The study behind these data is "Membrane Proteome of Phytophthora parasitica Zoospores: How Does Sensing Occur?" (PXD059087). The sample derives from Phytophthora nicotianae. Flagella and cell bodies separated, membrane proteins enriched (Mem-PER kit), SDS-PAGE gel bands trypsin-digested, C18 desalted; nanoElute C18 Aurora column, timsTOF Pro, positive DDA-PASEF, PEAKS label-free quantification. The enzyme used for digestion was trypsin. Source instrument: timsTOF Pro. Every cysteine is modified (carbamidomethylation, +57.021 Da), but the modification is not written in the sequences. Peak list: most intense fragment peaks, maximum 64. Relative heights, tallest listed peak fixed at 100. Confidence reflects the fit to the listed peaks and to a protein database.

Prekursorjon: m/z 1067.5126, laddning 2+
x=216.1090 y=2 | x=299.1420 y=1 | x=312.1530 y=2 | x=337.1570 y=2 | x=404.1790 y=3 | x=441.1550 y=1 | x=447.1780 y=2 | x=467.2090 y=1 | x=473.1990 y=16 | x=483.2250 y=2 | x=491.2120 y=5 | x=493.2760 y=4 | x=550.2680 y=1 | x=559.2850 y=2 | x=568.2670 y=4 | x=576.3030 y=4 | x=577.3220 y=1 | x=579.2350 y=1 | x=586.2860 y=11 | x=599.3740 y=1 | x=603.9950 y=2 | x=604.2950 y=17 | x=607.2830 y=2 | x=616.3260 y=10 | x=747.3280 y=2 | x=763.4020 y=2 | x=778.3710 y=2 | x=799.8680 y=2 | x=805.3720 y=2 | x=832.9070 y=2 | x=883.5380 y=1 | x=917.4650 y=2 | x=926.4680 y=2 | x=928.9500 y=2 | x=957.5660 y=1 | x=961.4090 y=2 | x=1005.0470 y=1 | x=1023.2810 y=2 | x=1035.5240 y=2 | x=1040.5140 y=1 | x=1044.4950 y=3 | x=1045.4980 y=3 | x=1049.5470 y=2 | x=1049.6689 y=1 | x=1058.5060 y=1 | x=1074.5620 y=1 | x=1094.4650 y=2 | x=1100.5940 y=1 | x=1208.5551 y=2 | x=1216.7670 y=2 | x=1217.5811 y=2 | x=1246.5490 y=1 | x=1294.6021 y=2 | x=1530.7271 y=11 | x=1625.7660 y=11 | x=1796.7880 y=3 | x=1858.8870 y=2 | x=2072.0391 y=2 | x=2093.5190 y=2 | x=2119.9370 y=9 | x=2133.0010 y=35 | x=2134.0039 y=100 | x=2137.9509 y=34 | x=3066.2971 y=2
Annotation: precursor 2134.0039, b6 604.2950, b5-H2O 473.1990, b6-H2O 586.2860, y14-H2O 1625.7660, y13 1530.7271, y6 616.3260, b5 491.2120, a6 576.3030, b4 404.1790, y7 763.4020, b11 1208.5551, y16 1858.8870, y8 926.4680, y10 1217.5811, precursor-H2O++ 1058.5060
Peptide candidates:
#1 STSQSIPSEYQYFPSSPTK - 90%
Chemical formula: C95H140N22O34
Matched intensity: 56%
Cleavages seen: 8 of 18
Measured neutral mass: 2133.011 Da
Termini: one end was not made by the enzyme